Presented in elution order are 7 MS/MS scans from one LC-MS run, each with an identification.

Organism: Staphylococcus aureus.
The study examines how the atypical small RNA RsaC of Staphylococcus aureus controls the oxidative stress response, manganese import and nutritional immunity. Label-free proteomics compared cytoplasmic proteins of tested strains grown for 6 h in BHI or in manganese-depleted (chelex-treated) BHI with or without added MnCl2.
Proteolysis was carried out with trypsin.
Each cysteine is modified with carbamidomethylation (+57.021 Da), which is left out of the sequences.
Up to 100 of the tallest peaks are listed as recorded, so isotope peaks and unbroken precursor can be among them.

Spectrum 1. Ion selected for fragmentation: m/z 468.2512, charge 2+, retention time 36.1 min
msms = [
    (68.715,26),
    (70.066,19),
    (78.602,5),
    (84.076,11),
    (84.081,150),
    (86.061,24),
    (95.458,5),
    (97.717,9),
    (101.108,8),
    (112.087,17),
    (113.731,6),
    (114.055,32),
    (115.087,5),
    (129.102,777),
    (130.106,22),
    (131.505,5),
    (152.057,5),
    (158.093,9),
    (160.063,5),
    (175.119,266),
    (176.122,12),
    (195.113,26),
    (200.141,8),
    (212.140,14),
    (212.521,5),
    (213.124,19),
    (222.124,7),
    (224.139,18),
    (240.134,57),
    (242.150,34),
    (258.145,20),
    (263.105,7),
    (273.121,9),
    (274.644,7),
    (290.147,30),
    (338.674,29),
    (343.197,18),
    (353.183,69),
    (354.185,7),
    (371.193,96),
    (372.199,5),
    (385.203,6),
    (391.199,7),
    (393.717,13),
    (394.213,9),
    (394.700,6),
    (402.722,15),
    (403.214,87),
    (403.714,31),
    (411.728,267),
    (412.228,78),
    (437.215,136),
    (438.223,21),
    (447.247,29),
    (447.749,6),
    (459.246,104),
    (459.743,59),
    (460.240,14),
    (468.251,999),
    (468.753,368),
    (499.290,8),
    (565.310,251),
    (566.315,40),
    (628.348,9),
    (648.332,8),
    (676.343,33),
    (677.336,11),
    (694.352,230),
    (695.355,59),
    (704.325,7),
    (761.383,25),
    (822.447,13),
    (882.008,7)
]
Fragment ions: y1 +R = 175.12, y2 +D = 290.15, y3 +F = 437.22, y4 +K = 565.31, y5 +E = 694.35, y6 +K = 822.45, y6++ = 411.73, b1 +(ac)-A = 114.06, b2 +K = 242.15, b3 +E = 371.19, b4 +K = 499.29, b6 +FD = 761.38, y1-NH3 = 158.09, y2-NH3 = 273.12, y4-NH3++ = 274.64, y5-H2O = 676.34, y5-H2O++ = 338.67, y6-H2O++ = 402.72, y6-NH3++ = 403.21, b2-H2O = 224.14, b3-H2O = 353.18, b5-H2O = 628.35, a1 = 86.06, a3 = 343.20, precursor-H2O++ = 459.25, precursor++ = 468.25, internal KE-H2O = 240.13, internal KE = 258.15, internal FD = 263.11, internal KFD = 391.20, Imm-K-NH3 = 84.08, Imm-K = 101.11, Imm-R-NH3 = 112.09, y1 isotope = 176.12, b3-H2O isotope = 354.19, b3 isotope = 372.20, y6-NH3++ isotope = 403.71, y6++ isotope = 412.23, y3 isotope = 438.22, precursor++ isotope = 468.75, y4 isotope = 566.32, y5 isotope = 695.36
Rank 1: (ac)-AKEKFDR
Estimated confidence: very high
PTMs: acetylation on the N-terminus; Calculated mass: 934.4872 Da; Explained intensity: 76%; Backbone bonds with an ion: 6 of 6; Protein's organism: Staphylococcus aureus; Order taken from the database: none

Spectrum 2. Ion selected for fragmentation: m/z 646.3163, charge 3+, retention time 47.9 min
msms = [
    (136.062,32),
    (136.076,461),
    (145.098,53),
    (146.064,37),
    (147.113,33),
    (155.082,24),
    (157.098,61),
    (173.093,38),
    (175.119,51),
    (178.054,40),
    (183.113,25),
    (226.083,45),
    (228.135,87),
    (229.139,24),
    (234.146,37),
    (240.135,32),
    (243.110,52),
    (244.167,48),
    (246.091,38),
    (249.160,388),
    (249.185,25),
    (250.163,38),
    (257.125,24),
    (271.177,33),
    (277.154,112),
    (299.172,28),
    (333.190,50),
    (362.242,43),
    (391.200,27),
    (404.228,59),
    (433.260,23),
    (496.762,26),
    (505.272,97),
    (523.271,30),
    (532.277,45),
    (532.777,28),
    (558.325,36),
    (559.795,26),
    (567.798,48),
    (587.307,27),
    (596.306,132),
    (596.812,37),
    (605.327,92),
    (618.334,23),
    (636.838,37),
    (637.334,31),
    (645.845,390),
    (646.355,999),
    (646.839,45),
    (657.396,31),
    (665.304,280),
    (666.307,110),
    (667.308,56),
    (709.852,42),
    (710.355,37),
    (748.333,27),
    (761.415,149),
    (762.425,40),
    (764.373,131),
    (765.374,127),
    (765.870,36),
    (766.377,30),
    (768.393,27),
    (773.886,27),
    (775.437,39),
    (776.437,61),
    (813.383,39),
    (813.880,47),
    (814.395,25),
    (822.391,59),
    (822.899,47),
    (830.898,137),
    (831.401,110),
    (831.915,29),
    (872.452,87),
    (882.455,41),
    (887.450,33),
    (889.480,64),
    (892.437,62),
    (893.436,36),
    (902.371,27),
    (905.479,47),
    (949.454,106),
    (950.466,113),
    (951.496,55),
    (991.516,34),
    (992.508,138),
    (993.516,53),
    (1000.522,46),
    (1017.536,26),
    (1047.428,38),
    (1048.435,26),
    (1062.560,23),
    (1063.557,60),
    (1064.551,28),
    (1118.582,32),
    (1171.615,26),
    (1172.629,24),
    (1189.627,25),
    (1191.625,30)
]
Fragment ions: y1 +K = 147.11, y2 +S = 234.15, y3 +K = 362.24, y5 +NE = 605.33, y7 +GV = 761.42, y8 +Q = 889.48, y9 +Q = 1017.54, y10 +T = 1118.58, y10++ = 559.80, y11 +A = 1189.63, y13++ +ND = 709.85, y14++ +Q = 773.89, y15++ +N = 830.90, y16++ +L = 887.45, b2 +YL = 277.15, b3 +N = 391.20, b6 +QND = 748.33, y5-H2O = 587.31, y8-NH3 = 872.45, y9-NH3 = 1000.52, y11-H2O = 1171.62, y15-NH3++ = 822.39, a2 = 249.16, internal GV = 157.10, internal LN = 228.14, internal NQ = 243.11, internal QQ = 257.13, Imm-Y = 136.08, internal LN isotope = 229.14, a2 isotope = 250.16, y13++ isotope = 710.36, y7 isotope = 762.43, y15-NH3++ isotope = 822.90, y15++ isotope = 831.40, y11-H2O isotope = 1172.63
Rank 1: YLNQNDATQQGVNEKSK
Estimated confidence: very high
PTMs: none; Calculated mass: 1935.9286 Da; Explained intensity: 36%; Backbone bonds with an ion: 13 of 16; Order taken from the database: N5-D6, G11-V12, N13-E14
Apparently also in the isolation window: ATTGKVVNNTGQVCTAGTR/3 at m/z 645.66, with b2 = 173.09, y1 = 175.12, y3 = 333.19, y4 = 404.23, y5 = 505.27, b6 = 558.33, b7 = 657.40, y6 = 665.30, y7 = 764.37, y8 = 892.44, y9 = 949.45

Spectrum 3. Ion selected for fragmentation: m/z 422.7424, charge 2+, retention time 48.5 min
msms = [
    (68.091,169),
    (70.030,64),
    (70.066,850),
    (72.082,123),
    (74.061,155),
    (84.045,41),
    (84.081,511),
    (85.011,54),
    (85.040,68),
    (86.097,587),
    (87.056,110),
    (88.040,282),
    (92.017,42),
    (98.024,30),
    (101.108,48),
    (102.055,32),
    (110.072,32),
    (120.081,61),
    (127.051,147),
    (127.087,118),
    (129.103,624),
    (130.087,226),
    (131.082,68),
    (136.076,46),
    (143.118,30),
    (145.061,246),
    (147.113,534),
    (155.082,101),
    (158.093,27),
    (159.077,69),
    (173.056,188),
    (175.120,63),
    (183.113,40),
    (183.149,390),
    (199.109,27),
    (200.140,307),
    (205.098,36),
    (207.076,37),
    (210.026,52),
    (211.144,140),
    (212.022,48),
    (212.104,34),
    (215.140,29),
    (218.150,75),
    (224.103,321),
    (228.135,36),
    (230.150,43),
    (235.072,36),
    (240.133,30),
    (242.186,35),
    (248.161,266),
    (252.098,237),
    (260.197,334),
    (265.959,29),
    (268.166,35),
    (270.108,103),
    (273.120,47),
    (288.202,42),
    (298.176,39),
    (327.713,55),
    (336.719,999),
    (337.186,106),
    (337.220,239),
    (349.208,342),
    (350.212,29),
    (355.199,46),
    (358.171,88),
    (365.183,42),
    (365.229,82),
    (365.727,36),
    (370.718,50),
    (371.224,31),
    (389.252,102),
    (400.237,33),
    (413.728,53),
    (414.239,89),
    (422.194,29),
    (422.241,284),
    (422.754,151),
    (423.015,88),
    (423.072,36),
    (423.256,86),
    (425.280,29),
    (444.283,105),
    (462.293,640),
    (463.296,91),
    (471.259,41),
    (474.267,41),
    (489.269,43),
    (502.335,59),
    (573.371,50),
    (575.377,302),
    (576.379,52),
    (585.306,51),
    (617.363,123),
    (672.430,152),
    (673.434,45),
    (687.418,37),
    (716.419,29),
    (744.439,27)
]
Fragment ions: y1 +K = 147.11, y2 +T = 248.16, y3 +T = 349.21, y4 +L = 462.29, y5 +I = 575.38, y6 +P = 672.43, y6++ = 336.72, y7++ +G = 365.23, b2 +DG = 173.06, b3 +P = 270.11, y1-H2O = 129.10, y1-NH3 = 130.09, y2-H2O = 230.15, y4-H2O = 444.28, y6-H2O++ = 327.71, b3-H2O = 252.10, b4-H2O = 365.18, a1 = 88.04, a2 = 145.06, internal GP-CO = 127.09, internal GP = 155.08, internal PI-CO = 183.15, internal PI = 211.14, internal LT = 215.14, internal GPI = 268.17, Imm-P = 70.07, Imm-T = 74.06, Imm-K-NH3 = 84.08, Imm-L/I = 86.10, Imm-K = 101.11, y6++ isotope = 337.22, y3 isotope = 350.21, y7++ isotope = 365.73, y4 isotope = 463.30, y5 isotope = 576.38, y6 isotope = 673.43
Rank 1: DGPILTTK
Estimated confidence: high
PTMs: none; Calculated mass: 843.4702 Da; Explained intensity: 66%; Backbone bonds with an ion: 7 of 7; Protein's organism: Staphylococcus aureus; Order taken from the database: none

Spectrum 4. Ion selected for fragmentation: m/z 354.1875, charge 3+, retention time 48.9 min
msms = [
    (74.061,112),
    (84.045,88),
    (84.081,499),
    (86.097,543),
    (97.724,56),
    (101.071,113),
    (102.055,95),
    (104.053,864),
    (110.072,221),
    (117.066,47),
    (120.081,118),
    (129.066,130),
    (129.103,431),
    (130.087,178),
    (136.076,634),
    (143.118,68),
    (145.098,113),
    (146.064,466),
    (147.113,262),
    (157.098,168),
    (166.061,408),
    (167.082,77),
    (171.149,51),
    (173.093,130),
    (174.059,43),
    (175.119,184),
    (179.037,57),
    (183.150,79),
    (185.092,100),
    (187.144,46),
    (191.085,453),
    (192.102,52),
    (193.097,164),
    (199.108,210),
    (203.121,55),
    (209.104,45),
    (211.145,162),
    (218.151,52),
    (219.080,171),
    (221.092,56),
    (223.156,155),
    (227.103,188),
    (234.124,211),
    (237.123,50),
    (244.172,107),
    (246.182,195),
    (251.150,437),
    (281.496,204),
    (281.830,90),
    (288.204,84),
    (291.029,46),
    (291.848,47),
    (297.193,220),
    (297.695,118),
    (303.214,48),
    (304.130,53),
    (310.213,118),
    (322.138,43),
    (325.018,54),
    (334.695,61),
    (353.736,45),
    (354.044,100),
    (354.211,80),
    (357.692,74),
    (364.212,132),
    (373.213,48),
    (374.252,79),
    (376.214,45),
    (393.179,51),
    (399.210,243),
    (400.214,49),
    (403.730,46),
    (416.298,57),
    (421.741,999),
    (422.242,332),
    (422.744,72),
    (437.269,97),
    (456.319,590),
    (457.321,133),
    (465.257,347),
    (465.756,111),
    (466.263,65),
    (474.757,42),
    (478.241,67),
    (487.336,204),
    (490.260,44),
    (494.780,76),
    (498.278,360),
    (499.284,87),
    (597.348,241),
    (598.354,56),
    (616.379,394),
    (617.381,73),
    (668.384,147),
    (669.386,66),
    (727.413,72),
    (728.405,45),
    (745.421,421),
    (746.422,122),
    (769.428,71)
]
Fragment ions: y1 +K = 147.11, y1++ = 74.06, y2 +A = 218.15, y3 +R = 374.25, y4 +I = 487.34, y4++ = 244.17, y5 +E = 616.38, y6 +E = 745.42, y6++ = 373.21, y7++ +P = 421.74, y7+++ = 281.50, y8++ +S = 465.26, b2 +MS = 219.08, y1-H2O = 129.10, y1-NH3 = 130.09, y6-H2O = 727.41, y6-H2O++ = 364.21, a2 = 191.09, Imm-E-H2O = 84.05, Imm-K-NH3 = 84.08, Imm-L/I = 86.10, Imm-E = 102.06, Imm-M = 104.05, y7+++ isotope = 281.83, y7++ isotope = 422.24, y7++ 2nd isotope = 422.74, y8++ isotope = 465.76, y5 isotope = 617.38, y6 isotope = 746.42
Rank 1: MSPEEIRAK
Estimated confidence: very high
PTMs: none; Calculated mass: 1059.5383 Da; Explained intensity: 45%; Backbone bonds with an ion: 8 of 8; Protein's organism: Staphylococcus aureus; Order taken from the database: none
Apparently also in the isolation window: AGYTAVVSHR/3 at m/z 354.19, with b2 = 129.07, y1 = 175.12, b4 = 393.18, y3 = 399.21, y4 = 498.28, y5 = 597.35, y6 = 668.38, y7 = 769.43

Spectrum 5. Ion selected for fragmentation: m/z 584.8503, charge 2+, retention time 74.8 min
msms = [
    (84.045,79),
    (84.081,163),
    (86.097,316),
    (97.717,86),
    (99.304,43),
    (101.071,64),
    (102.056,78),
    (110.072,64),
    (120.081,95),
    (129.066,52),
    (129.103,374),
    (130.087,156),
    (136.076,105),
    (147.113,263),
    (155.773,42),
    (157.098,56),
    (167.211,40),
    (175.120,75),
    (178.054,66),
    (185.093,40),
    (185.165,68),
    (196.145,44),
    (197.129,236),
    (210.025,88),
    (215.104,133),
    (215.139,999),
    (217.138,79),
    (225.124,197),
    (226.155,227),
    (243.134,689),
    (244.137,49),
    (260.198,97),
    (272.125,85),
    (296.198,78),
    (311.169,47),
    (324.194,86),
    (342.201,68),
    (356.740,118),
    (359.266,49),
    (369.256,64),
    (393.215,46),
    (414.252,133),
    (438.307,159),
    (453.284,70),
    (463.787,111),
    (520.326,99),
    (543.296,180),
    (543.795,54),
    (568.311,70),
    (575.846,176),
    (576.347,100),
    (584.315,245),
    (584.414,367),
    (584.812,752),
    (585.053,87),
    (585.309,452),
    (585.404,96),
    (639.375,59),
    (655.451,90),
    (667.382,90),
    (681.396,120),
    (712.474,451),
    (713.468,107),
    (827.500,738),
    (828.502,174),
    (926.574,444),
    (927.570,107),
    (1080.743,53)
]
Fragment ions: y1 +K = 147.11, y2 +I = 260.20, y3 +V = 359.27, y6 +APK = 655.45, y7 +G = 712.47, y7++ = 356.74, y8 +D = 827.50, y8++ = 414.25, y9 +V = 926.57, y9++ = 463.79, y10++ +L = 520.33, b2 +EL = 243.13, b3 +V = 342.20, y1-H2O = 129.10, y1-NH3 = 130.09, b2-H2O = 225.12, b3-H2O = 324.19, a1 = 102.06, a2 = 215.14, precursor-H2O++ = 575.85, internal GA-CO = 101.07, internal GA = 129.07, internal VD = 215.10, internal PK = 226.16, internal VDG = 272.13, internal PKVI = 438.31, Imm-E-H2O = 84.05, Imm-K-NH3 = 84.08, Imm-L/I = 86.10, b2 isotope = 244.14, precursor-H2O++ isotope = 576.35, y8 isotope = 828.50, y9 isotope = 927.57
Rank 1: ELVDGAPKVIK
Estimated confidence: very high
PTMs: none; Calculated mass: 1167.6863 Da; Explained intensity: 63%; Backbone bonds with an ion: 8 of 10; Protein's organism: Staphylococcus aureus; Order taken from the database: A6-K8

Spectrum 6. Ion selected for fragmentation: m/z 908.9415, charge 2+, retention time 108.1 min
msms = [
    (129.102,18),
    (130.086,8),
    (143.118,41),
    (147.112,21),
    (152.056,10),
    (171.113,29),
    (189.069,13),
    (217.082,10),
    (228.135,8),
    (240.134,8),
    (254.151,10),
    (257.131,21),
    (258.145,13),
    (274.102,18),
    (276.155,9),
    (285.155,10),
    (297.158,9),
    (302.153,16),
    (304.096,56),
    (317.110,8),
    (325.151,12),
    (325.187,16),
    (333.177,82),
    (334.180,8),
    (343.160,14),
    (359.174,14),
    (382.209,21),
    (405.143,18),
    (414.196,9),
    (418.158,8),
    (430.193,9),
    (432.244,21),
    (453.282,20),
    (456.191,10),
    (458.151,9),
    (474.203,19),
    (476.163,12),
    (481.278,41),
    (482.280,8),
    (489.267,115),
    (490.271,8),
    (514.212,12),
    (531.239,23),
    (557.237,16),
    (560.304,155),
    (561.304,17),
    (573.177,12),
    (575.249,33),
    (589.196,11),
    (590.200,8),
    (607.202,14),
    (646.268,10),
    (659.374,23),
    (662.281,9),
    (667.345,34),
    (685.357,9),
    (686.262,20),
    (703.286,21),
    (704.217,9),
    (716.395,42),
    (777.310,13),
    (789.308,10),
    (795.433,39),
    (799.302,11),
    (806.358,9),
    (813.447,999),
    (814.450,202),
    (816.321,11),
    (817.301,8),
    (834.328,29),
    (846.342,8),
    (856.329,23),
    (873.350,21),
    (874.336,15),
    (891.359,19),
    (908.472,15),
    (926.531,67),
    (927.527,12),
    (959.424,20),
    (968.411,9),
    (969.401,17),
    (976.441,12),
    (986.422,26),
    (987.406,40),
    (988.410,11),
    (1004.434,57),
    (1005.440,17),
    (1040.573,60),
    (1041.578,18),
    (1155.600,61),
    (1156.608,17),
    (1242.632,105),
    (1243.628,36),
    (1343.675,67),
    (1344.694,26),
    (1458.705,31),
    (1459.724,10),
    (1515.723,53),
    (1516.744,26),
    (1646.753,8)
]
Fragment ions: y1 +K = 147.11, y2 +E = 276.16, y3 +G = 333.18, y4 +V = 432.24, y5 +G = 489.27, y6 +A = 560.30, y7 +V = 659.37, y8 +G = 716.40, y9 +P = 813.45, y10 +I = 926.53, y11 +N = 1040.57, y12 +D = 1155.60, y13 +S = 1242.63, y14 +T = 1343.68, y15 +D = 1458.71, y16 +G = 1515.72, b2 +GL = 171.11, b3 +M = 302.15, b4 +G = 359.17, b5 +D = 474.20, b6 +T = 575.25, b7 +S = 662.28, b8 +D = 777.31, b9 +N = 891.36, b10 +I = 1004.43, y1-H2O = 129.10, y1-NH3 = 130.09, y2-H2O = 258.15, y9-H2O = 795.43, b5-H2O = 456.19, b6-H2O = 557.24, b10-H2O = 986.42, b10-NH3 = 987.41, a2 = 143.12, a10 = 976.44, internal MG = 189.07, internal DT = 217.08, internal NI = 228.14, internal PGV = 254.15, internal GDT = 274.10, internal GVAG = 285.16, internal MGD = 304.10, internal SDN = 317.11, internal NIP = 325.19, internal DNI = 343.16, internal NIPG = 382.21, internal MGDT = 405.14, internal TSDN = 418.16, internal SDNI = 430.19, internal PGVAGV = 481.28, y3 isotope = 334.18, internal PGVAGV isotope = 482.28, y5 isotope = 490.27, y6 isotope = 561.30, y9 isotope = 814.45, y10 isotope = 927.53, b10-NH3 isotope = 988.41, b10 isotope = 1005.44, y11 isotope = 1041.58, y12 isotope = 1156.61, y13 isotope = 1243.63
Rank 1: GLMGDTSDNIPGVAGVGEK
Estimated confidence: very high
PTMs: none; Calculated mass: 1815.8673 Da; Explained intensity: 84%; Backbone bonds with an ion: 17 of 18; Order taken from the database: G1-L2

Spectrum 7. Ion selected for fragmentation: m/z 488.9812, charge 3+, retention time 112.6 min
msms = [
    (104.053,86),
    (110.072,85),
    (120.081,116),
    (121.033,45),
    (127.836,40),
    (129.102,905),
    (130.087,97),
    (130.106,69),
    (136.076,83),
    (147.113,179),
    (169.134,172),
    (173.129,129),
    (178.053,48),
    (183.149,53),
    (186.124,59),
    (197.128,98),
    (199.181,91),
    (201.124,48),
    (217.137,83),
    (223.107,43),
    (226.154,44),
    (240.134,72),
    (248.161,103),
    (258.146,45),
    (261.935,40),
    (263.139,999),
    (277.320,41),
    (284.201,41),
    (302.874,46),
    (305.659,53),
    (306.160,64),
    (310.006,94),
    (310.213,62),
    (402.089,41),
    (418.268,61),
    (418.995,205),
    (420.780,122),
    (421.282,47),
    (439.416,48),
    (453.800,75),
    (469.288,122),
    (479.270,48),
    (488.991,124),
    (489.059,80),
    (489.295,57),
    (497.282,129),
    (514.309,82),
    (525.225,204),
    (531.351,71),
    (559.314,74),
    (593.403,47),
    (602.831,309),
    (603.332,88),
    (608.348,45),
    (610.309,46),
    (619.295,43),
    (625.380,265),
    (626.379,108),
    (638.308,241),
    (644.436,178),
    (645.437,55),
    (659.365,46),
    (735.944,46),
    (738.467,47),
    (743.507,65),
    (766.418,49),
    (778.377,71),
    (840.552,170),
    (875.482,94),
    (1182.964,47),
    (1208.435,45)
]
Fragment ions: y1 +K = 147.11, y2 +T = 248.16, y4 +GI = 418.27, y5 +L = 531.35, y6 +L = 644.44, y7 +V = 743.51, y8 +P = 840.55, y8++ = 420.78, b5 = 497.28, b6 +K = 625.38, y1-H2O = 129.10, y1-NH3 = 130.09, y4-NH3++ = 201.12, b5-H2O = 479.27, b6-NH3 = 608.35, a5 = 469.29, internal PVL = 310.21, internal PVLLGI = 593.40, y1-H2O isotope = 130.11, y8++ isotope = 421.28, b6 isotope = 626.38, y6 isotope = 645.44
Rank 1: RPATAKPVLLGITK
Estimated confidence: very high
PTMs: none; Calculated mass: 1463.9188 Da; Explained intensity: 38%; Backbone bonds with an ion: 8 of 13; Protein's organism: Staphylococcus aureus; Order taken from the database: R1-A5, G11-I12